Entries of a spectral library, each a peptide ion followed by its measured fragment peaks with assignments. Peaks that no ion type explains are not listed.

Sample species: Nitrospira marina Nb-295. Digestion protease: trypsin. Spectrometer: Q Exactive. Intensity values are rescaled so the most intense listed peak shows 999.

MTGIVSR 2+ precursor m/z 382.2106
158.092 90 y1-NH3
159.077 27 internal TG
171.113 61 internal GI
175.119 327 y1
187.107 34 internal VS
205.100 296 a2
215.085 25 b2-H2O
233.095 119 b2
245.124 173 y2-NH3
262.152 89 y2
270.182 24 internal GIV
272.106 76 b3-H2O
272.162 73 internal TGI
344.193 37 y3-NH3
361.219 317 y3
474.305 117 y4
531.325 999 y5
614.365 59 y6-H2O
632.371 707 y6
Confidence: 99%